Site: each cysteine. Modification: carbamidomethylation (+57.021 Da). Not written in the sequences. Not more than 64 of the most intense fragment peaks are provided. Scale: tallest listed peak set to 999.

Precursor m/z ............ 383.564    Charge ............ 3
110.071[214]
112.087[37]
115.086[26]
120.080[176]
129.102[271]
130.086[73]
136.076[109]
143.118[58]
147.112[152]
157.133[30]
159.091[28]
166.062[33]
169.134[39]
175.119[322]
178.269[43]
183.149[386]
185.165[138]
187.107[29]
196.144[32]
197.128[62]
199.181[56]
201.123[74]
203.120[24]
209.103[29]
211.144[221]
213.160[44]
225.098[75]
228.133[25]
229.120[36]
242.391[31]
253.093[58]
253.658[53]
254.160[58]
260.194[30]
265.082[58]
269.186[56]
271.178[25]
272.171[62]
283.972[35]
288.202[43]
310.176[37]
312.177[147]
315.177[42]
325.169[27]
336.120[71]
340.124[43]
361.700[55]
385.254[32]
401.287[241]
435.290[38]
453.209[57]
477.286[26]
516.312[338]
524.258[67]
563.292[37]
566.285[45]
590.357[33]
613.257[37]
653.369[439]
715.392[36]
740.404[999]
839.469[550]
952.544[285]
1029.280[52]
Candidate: VPLVSHDLIR
Confidence: secure, 99%
Runners-up: none in contention
PTMs: none
Calculated mass: 1147.6713 Da
Matched intensity: 66%
Bond coverage: 8 of 9
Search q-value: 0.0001
Precursor neutral mass: 1147.670 Da
Peak annotations:
110.071[214] "H immonium"
112.087[37] "R-17 immonium"
115.086[26] "?"
120.080[176] "?"
129.102[271] "?"
130.086[73] "?"
136.076[109] "?"
143.118[58] "?"
147.112[152] "?"
157.133[30] "?"
159.091[28] "?"
166.062[33] "?"
169.134[39] "a2"
175.119[322] "y1"
178.269[43] "?"
183.149[386] "internal PL-28"
185.165[138] "internal LV-28"
187.107[29] "internal VS"
196.144[32] "?"
197.128[62] "b2"
199.181[56] "?"
201.123[74] "?"
203.120[24] "?"
209.103[29] "?"
211.144[221] "internal PL"
213.160[44] "internal LV"
225.098[75] "internal SH"
228.133[25] "?"
229.120[36] "?"
242.391[31] "?"
253.093[58] "internal HD"
253.658[53] "?"
254.160[58] "?"
260.194[30] "?"
265.082[58] "?"
269.186[56] "?"
271.178[25] "y2-17"
272.171[62] "?"
283.972[35] "?"
288.202[43] "y2"
310.176[37] "?"
312.177[147] "?"
315.177[42] "?"
325.169[27] "?"
336.120[71] "?"
340.124[43] "internal SHD"
361.700[55] "y6-18^2"
385.254[32] "?"
401.287[241] "y3"
435.290[38] "?"
453.209[57] "internal SHDL"
477.286[26] "?"
516.312[338] "y4"
524.258[67] "?"
563.292[37] "?"
566.285[45] "?"
590.357[33] "?"
613.257[37] "?"
653.369[439] "y5"
715.392[36] "?"
740.404[999] "y6"
839.469[550] "y7"
952.544[285] "y8"
1029.280[52] "?"

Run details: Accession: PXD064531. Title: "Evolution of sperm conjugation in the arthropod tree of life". Proteolytic enzyme: trypsin. Acquisition was done on Orbitrap Fusion Lumos.